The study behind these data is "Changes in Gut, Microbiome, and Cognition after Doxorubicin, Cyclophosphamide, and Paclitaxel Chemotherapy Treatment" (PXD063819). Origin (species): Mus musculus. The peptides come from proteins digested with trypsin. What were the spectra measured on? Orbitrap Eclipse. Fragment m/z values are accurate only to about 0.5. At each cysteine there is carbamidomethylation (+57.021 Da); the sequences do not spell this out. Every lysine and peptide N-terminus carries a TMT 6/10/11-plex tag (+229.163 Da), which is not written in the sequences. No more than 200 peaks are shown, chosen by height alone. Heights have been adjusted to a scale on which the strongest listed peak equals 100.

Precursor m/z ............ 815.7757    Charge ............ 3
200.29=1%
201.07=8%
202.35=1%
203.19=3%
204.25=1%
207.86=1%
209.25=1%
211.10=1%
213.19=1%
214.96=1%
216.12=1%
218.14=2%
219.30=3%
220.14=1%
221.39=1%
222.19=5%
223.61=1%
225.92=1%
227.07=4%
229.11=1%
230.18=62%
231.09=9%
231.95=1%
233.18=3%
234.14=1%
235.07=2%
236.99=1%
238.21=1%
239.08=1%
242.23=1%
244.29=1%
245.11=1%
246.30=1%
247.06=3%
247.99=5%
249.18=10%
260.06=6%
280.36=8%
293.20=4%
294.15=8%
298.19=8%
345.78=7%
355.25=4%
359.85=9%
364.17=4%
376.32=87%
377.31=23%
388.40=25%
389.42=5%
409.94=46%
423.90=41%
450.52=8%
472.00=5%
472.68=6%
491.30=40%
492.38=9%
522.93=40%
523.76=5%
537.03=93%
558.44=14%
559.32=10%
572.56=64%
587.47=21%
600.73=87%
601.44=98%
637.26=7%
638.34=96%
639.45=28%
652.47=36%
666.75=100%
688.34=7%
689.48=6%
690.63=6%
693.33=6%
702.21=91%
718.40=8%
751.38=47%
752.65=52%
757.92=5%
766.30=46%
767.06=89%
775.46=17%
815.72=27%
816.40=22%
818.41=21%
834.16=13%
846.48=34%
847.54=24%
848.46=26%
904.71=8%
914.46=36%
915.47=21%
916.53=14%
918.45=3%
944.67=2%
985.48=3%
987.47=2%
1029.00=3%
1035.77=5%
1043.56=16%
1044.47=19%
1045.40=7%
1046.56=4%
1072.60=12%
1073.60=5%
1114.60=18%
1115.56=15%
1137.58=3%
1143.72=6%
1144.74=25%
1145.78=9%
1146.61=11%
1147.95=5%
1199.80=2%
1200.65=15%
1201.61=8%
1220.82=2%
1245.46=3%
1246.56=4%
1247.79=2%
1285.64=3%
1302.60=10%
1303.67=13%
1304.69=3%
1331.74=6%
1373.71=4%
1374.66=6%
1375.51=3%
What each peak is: y1 at 376.32, y2 at 491.30, y3 at 638.34, y4 at 751.38, y5 at 914.46, y6 at 1043.56, y7 at 1114.60, y9 at 1302.60, y10 at 1373.71, b1 at 587.47, b1++ at 294.15, b2 at 718.40, b2++ at 359.85, b3 at 775.46, b3++ at 388.40, b4 at 846.48, b4++ at 423.90, b6 at 1072.60, b6++ at 537.03, b7 at 1143.72, b7++ at 572.56, b8 at 1200.65, b8++ at 600.73, b9 at 1331.74, b9++ at 666.75, b10++ at 702.21, b11++ at 766.30, y9-NH3 at 1285.64, y1 M+1 at 377.31, y2 M+1 at 492.38, y3 M+1 at 639.45, y5 M+1 at 915.47, b6 M+1 at 1073.60, y7 M+1 at 1115.56, b8 M+1 at 1201.61
Best hit: KMGAPEAGMAEYLFDK
Match confidence: almost certain, 99%
Calculated mass: 2444.3052 Da
Mass error: +0.0 ppm
Explained intensity: 55%
Bonds covered: 14 of 15
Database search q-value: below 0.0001